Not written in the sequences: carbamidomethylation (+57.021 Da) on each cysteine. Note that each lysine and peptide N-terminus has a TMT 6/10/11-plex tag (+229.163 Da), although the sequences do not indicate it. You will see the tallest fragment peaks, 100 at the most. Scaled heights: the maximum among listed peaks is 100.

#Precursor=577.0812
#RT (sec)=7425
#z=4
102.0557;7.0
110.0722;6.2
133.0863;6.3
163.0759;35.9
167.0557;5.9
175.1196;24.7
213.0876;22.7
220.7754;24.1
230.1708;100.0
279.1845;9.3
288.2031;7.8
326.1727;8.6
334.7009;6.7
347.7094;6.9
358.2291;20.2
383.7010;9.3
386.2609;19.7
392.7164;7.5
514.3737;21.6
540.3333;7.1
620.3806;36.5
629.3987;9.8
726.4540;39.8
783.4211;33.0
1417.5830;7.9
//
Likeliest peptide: QIS(+79.97)QDVKLEPDILLR
Posterior probability: 99%
Not ruled out: -
Precursor error: +4.2 ppm
Explained intensity: 70%
Bond coverage: 6 of 14
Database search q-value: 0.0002
Protein match: AMP deaminase 2 (Ampd2, Q9DBT5)
Order taken from the database: I2-E9
Assigned peaks: 175.1196 y1+; 288.2031 y2+; 514.3737 y4+; 629.3987 y5+; 726.4540 y6+; 358.2291 b1+; 540.3333 b3-H3PO4+; 783.4211 b5-H3PO4+; 620.3806 b7-H3PO4++; 213.0876 internal PD; 326.1727 internal PDI; 102.0557 Imm-E; 230.1708 cleaved tag

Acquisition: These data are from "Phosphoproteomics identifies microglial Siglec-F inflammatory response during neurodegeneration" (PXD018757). This sample is of Mus musculus origin. Conditions of this sample: method: TMT labelled, phosphopeptide enrichment, LC-MS/MS. Digestion was done with trypsin. The data were collected using HCD fragmentation.